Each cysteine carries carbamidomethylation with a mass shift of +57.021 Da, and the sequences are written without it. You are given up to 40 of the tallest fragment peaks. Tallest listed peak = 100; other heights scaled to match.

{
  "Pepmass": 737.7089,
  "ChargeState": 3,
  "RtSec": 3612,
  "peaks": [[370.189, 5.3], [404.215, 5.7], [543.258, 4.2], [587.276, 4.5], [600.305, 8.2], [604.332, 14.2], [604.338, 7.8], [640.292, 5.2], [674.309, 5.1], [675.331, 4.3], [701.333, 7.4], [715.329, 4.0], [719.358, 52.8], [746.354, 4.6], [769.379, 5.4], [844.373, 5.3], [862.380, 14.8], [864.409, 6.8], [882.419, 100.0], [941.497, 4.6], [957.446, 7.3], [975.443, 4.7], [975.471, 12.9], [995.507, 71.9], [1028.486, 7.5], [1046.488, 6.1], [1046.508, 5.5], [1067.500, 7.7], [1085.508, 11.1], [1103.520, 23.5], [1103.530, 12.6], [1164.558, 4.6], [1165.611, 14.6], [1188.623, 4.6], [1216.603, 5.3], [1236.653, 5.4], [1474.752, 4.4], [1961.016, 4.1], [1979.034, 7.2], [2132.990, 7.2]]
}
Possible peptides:
1. STSLTQEDLAGILYDSLQEK	fairly high
Elemental formula: C95H155N23O37; Calculated mass: 2210.0954 Da; Intensity explained: 76%; Cleavages seen: 9 of 19; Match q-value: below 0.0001; Neutral mass: 2210.105 Da; Order taken from the database: S1-D8, S16-L17, Q18-K20
Fragment ions:
y3 404.215
b6-H2O 600.305
y5 604.332
y6 719.358
b8-H2O 844.373
b8 862.380
y7-H2O 864.409
y7 882.419
b9-H2O 957.446
b9 975.471
y8 995.507
b10-H2O 1028.486
b10 1046.508
b11-H2O 1085.508
b11 1103.520
y10 1165.611
b12 1216.603
y11 1236.653
b14-H2O 1474.752

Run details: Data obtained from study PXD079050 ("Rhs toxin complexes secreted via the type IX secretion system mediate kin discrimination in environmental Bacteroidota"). Species: Chryseobacterium nematophagum. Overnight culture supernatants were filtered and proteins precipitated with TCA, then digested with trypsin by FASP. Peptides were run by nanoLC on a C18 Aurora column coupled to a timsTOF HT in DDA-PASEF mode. Sample conditions: material: culture supernatant (secreted proteins); time: overnight culture; extract: TCA precipitation. enzyme=trypsin. The instrument was timsTOF HT.